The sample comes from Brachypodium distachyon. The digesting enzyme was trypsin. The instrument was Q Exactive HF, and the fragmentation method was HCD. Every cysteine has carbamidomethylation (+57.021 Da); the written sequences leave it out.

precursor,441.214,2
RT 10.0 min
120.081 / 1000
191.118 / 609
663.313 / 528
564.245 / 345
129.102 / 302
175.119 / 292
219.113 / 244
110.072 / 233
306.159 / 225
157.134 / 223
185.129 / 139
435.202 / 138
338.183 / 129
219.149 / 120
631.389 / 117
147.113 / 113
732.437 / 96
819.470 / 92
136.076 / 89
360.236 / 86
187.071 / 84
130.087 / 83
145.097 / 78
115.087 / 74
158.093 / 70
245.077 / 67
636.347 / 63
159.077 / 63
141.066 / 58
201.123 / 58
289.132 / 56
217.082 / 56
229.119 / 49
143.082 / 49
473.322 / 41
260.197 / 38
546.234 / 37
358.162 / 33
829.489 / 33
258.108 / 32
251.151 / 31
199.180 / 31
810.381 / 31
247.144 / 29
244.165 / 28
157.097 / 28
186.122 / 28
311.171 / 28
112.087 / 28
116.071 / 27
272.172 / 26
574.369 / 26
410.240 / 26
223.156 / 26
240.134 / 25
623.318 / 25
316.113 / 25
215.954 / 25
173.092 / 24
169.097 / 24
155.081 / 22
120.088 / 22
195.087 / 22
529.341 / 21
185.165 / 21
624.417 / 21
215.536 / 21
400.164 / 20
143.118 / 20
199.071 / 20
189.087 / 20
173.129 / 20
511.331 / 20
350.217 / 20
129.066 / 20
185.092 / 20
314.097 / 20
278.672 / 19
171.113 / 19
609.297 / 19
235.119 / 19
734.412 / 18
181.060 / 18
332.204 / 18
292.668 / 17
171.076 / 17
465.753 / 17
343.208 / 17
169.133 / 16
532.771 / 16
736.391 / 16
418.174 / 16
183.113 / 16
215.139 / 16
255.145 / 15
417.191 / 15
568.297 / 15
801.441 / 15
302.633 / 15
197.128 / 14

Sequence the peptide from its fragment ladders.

The precursor ion (m/z 441.214, charge 2+) has a neutral mass of 880.413 Da.

Beginning at water plus a proton (19.018), read the y ions from the C-terminus:
y1 175.119: +156.101 = R
y2 306.159: +131.040 = M
y3 435.202: +129.043 = E
y4 564.245: +129.043 = E
y5 663.313: +99.068 = V
y6 810.381: +147.068 = F
From the end of the y ladder to the whole peptide (MH+): 71.04 = A

This spectrum was matched to AFVEEMR, which has a computed mass of 880.411 Da.

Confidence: firm, 99%
Fragment matches: 175.12 [y1 +R] | 306.16 [y2 +M] | 435.20 [y3 +E] | 564.25 [y4 +E] | 663.31 [y5 +V] | 810.38 [y6 +F] | 219.11 [b2 +AF] | 158.09 [y1-NH3] | 289.13 [y2-NH3] | 417.19 [y3-H2O] | 418.17 [y3-NH3] | 546.23 [y4-H2O] | 191.12 [a2] | 201.12 [int(VE-CO)] | 219.15 [int(FV-CO)] | 229.12 [int(VE)] | 247.14 [int(FV)] | 358.16 [int(VEE)] | 112.09 [R-NH3 immonium] | 120.08 [F immonium]